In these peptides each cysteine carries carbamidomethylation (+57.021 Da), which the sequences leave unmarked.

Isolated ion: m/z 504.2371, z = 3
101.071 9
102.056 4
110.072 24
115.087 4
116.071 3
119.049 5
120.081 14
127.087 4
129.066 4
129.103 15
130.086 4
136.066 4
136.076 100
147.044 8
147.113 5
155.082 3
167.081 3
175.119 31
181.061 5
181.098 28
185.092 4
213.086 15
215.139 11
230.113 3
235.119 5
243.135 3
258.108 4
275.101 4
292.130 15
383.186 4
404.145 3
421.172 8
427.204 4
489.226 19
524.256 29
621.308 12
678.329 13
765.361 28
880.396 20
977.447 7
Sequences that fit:
- YQELPN[+0.9840]SGPPHDR [very strong]
Modified residues: deamidation on N6 | Calculated monoisotopic mass: 1509.6848 Da | Error: +3.1 ppm | Organism: Homo sapiens | Neutral mass: 1509.689 Da | Stretches of unproven order: Y1-Q2, H11-D12
Assigned peaks: 175.119 y1+, 427.204 y3+, 524.256 y4+, 621.308 y5+, 678.329 y6+, 765.361 y7+, 383.186 y7++, 880.396 y8+, 977.447 y9+, 489.226 y9++, 292.130 b2+, 421.172 b3+, 275.101 b2-NH3+, 404.145 b3-NH3+, 127.087 internal GP-CO, 155.082 internal GP, 185.092 internal PN[+0.9840]-CO, 213.086 internal PN[+0.9840], 215.139 internal EL-CO, 230.113 internal QE-CO, 235.119 internal PH, 243.135 internal EL, 258.108 internal QE, 101.071 imm(Q), 102.056 imm(E), 110.072 imm(H), 136.076 imm(Y)

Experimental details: Species: Homo sapiens. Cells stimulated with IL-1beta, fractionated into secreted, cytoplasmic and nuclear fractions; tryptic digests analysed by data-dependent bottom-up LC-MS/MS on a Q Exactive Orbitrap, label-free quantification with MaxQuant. The proteins had been digested by trypsin. Fragment ions were generated by HCD.